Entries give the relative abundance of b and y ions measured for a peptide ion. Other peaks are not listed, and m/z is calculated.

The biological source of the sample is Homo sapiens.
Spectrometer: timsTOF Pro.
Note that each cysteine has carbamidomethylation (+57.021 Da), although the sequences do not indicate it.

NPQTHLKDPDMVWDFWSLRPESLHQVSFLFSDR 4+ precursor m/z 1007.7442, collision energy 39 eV
pk 441.209 42 (b4)
pk 524.246 83 (y4)
pk 549.783 75 (y9++)
pk 618.312 79 (y10++)
pk 637.330 49 (y5)
pk 691.352 55 (b6)
pk 718.370 74 (y12++)
pk 781.875 72 (b13++)
pk 871.431 37 (y7)
pk 970.499 27 (y8)
pk 1005.962 100 (b16++)
pk 1009.526 78 (y17++)
pk 1098.558 48 (y9)
pk 1102.566 59 (y18++)
pk 1176.100 41 (y19++)
pk 1233.614 57 (y20++)
pk 1235.617 45 (y10)
pk 1465.706 69 (b24++)
pk 1661.828 34 (y14)

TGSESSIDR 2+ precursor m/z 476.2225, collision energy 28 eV
pk 290.146 38 (y2)
pk 403.230 37 (y3)
pk 490.262 48 (y4)
pk 577.294 100 (y5)
pk 706.337 92 (y6)
pk 793.369 40 (y7)
pk 850.390 55 (y8)

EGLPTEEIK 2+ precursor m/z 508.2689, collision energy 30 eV
pk 518.282 32 (y4)
pk 619.330 32 (y5)
pk 627.298 21 (b6)
pk 716.383 100 (y6)
pk 829.467 42 (y7)

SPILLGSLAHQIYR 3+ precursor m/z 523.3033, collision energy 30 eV
pk 298.176 40 (b3)
pk 358.696 100 (y5++)
pk 411.260 93 (b4)
pk 451.266 55 (y3)
pk 494.272 59 (y8++)
pk 495.293 72 (b10++)
pk 522.783 77 (y9++)
pk 524.344 44 (b5)
pk 579.325 54 (y4)
pk 635.867 58 (y11++)
pk 668.398 51 (b7)
pk 692.409 48 (y12++)
pk 697.396 38 (b13++)
pk 716.384 73 (y5)
pk 740.935 39 (y13++)
pk 787.421 78 (y6)
pk 900.505 19 (y7)
pk 987.537 59 (y8)
pk 1044.558 37 (y9)
pk 1157.643 12 (y10)
pk 1270.727 55 (y11)